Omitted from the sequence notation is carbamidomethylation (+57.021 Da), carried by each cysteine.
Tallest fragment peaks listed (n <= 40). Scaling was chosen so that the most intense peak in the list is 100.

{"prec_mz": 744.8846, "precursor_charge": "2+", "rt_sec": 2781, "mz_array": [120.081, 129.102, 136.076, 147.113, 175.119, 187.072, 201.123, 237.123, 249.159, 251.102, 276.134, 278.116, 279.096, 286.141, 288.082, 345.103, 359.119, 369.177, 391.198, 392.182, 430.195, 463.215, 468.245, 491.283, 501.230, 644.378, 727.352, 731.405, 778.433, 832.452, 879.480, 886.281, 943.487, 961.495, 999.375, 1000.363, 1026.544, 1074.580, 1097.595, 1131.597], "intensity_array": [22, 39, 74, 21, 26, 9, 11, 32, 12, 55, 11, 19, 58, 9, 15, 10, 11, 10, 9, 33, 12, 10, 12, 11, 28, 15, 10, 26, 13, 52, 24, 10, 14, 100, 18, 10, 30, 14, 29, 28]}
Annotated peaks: 147.113 y1 | 491.283 y4 | 778.433 y7 | 879.480 y8 | 1026.544 y9 | 1097.595 y10 | 279.096 b2 | 392.182 b3 | 463.215 b4 | 129.102 y1-H2O | 251.102 a2 | 120.081 imm F | 136.076 imm Y
Peptide: DYLAFTSSLKESK
ID confidence: 99%
Modifications: none
Molecular formula: C67H105N15O23
Monoisotopic mass: 1487.7508 Da

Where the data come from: Sample conditions: organism: Metallosphaera javensis and Candidatus Micrarchaeota ARM-1; material: whole cells; treatment: co-culture with symbiont ARM-1. The proteins underwent trypsin digestion. Tandem mass spectra were obtained on Orbitrap Exploris 480 by means of HCD fragmentation.